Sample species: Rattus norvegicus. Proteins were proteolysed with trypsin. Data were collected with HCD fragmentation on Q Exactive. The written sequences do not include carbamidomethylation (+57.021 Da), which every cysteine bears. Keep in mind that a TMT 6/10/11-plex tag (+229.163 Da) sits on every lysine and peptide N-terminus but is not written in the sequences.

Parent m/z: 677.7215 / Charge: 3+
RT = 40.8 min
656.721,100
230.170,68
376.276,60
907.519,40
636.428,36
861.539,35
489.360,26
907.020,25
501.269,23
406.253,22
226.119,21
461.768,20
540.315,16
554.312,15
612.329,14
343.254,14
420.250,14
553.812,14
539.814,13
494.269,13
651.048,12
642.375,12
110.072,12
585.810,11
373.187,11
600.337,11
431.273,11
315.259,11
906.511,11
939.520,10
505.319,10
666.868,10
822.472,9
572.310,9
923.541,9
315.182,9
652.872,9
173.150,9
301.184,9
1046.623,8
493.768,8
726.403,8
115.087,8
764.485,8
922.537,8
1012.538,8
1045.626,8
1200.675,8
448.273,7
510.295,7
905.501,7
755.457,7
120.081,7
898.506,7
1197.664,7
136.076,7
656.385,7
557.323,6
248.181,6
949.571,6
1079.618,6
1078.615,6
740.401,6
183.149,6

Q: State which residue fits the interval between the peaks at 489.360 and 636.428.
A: The gap equals 147.068 and corresponds to phenylalanine (F), which has a residue mass of 147.068.

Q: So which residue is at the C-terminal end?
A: The residue is lysine (K).

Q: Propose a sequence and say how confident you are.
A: NREPLM[+15.9949]PSPQFIK (0.99)

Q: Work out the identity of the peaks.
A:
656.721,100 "?"
230.170,68 "cleaved tag"
376.276,60 "y1"
907.519,40 "?"
636.428,36 "y3"
861.539,35 "y5"
489.360,26 "y2"
907.020,25 "?"
501.269,23 "?"
406.253,22 "?"
226.119,21 "?"
461.768,20 "?"
540.315,16 "?"
554.312,15 "?"
612.329,14 "b3-NH3"
343.254,14 "?"
420.250,14 "b5++"
553.812,14 "?"
539.814,13 "?"
494.269,13 "?"
651.048,12 "?"
642.375,12 "?"
110.072,12 "?"
585.810,11 "b8++"
373.187,11 "internal PQF"
600.337,11 "?"
431.273,11 "y5++"
315.259,11 "?"
906.511,11 "?"
939.520,10 "?"
505.319,10 "?"
666.868,10 "?"
822.472,9 "b5-NH3"
572.310,9 "?"
923.541,9 "b6-CH4SO 13C"
315.182,9 "b3++"
652.872,9 "?"
173.150,9 "?"
301.184,9 "?"
1046.623,8 "y7 13C"
493.768,8 "b6++"
726.403,8 "b4"
115.087,8 "?"
764.485,8 "y4"
922.537,8 "b6-CH4SO"
1012.538,8 "?"
1045.626,8 "y7"
1200.675,8 "?"
448.273,7 "?"
510.295,7 "?"
905.501,7 "?"
755.457,7 "?"
120.081,7 "Imm-F"
898.506,7 "?"
1197.664,7 "?"
136.076,7 "?"
656.385,7 "parent-CH4SO+++"
557.323,6 "?"
248.181,6 "?"
949.571,6 "?"
1079.618,6 "?"
1078.615,6 "?"
740.401,6 "?"
183.149,6 "?"

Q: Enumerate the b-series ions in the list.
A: b3, b4, b5, b6 and b8.

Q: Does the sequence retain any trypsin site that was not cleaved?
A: After R2; 1 in total.